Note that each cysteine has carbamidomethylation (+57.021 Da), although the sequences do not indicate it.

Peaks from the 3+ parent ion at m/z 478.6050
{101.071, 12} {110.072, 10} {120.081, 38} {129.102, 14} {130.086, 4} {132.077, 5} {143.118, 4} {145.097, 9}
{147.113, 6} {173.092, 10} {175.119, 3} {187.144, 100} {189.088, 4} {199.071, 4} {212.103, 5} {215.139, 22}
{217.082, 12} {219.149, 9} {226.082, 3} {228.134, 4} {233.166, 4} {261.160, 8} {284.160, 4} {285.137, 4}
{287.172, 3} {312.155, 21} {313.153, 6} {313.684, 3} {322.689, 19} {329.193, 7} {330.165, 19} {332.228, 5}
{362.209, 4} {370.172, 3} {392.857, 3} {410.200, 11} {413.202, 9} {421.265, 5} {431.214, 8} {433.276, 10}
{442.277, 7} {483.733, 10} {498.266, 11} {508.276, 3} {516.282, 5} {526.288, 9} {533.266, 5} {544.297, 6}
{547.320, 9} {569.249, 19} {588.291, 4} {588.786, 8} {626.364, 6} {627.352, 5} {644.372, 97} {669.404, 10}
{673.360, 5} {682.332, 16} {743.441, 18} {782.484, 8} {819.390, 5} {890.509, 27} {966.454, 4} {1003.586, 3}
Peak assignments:
m/z 187.144: a2+
m/z 644.372: y6+
m/z 120.081: F immonium
m/z 890.509: y8+
m/z 215.139: b2+
m/z 312.155: b3-H2O+
m/z 322.689: y6++
m/z 330.165: b3+
m/z 743.441: y7+
m/z 129.102: y1-H2O+
m/z 217.082: int(DT)
m/z 498.266: int(PNTGK)
m/z 433.276: y4+
m/z 526.288: b5-H2O+
m/z 547.320: y5+
m/z 413.202: b4-H2O+
m/z 261.160: int(IF)
m/z 431.214: b4+
m/z 313.153: int(PNT)
m/z 544.297: b5+
m/z 626.364: y6-H2O+
m/z 147.113: y1+
m/z 212.103: int(PN)
m/z 627.352: y6-NH3+
m/z 332.228: y3+
m/z 673.360: b6-H2O+
m/z 233.166: int(IF-CO)
m/z 199.071: int(DT-H2O)
m/z 362.209: int(TIF)
m/z 189.088: int(DT-CO)
m/z 130.086: y1-NH3+
m/z 313.684: y6-H2O++
m/z 287.172: int(TGK)
m/z 1003.586: y9+
m/z 370.172: int(PNTG)
Likeliest peptide: TLDTIFVPNTGKK (0.99)
Cleavages seen: 10 of 12
Precursor neutral mass: 1432.793 Da
Looks chimeric with: NQQVFHISCFR, charge 3, m/z 479.24; its peaks: y1+ 175.119, y4+ 569.249, y5+ 682.332, y6+ 819.390, y7+ 966.454

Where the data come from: Taxonomy: Homo sapiens. Recorded for this sample: run type: fraction series; strain: Hep3B; material: cells; health: hepatocellular carcinoma; method: Q Exactive, data-dependent LC-MS/MS; fraction: fraction 12. Fragmentation: HCD.